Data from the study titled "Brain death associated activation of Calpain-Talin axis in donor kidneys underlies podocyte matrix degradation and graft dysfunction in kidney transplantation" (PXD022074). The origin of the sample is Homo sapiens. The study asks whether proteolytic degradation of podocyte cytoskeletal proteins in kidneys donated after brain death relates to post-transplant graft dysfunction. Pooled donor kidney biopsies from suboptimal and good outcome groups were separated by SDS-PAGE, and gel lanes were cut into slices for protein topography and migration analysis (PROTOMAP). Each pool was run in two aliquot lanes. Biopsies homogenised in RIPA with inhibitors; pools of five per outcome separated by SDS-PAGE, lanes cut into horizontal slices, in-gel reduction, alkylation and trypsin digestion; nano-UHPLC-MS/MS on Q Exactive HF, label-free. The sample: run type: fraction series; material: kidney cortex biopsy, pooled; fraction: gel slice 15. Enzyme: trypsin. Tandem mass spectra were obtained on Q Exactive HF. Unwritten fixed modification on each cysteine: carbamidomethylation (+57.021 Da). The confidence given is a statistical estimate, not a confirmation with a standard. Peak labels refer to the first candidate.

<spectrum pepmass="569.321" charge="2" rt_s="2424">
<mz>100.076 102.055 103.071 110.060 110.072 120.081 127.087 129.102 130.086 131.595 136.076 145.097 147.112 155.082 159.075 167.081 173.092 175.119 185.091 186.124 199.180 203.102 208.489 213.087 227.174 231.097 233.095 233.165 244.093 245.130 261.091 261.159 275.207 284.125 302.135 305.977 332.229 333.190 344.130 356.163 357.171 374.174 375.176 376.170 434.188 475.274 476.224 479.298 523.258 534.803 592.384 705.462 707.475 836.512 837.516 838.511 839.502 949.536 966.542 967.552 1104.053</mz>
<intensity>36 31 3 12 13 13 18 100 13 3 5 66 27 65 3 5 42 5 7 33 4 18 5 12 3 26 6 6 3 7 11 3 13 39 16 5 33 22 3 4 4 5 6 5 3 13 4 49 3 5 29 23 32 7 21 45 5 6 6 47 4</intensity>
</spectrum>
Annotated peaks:
147.11,y1 +K
275.21,y2 +K
332.23,y3 +G
479.30,y4 +F
592.38,y5 +I
705.46,y6 +L
836.51,y7 +M
173.09,b2 +AT
302.14,b3 +E
129.10,y1-H2O
130.09,y1-NH3
155.08,b2-H2O
284.13,b3-H2O
145.10,a2
186.12,int GK
199.18,int LI-CO
203.10,int TE-CO
213.09,int TE-H2O
227.17,int LI
231.10,int TE
233.10,int EM-CO
233.17,int IF-CO
245.13,int ML
261.09,int EM
261.16,int IF
333.19,int FGK
356.16,int EML-H2O
374.17,int EML
102.06,imm. E
120.08,imm. F
Candidate peptides:
* ATEMLIFGKK (0.99)
Molecular formula: C52H88N12O14S
Monoisotopic mass: 1136.6264 Da
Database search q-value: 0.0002
Organism: Homo sapiens
Neutral mass: 1136.627 Da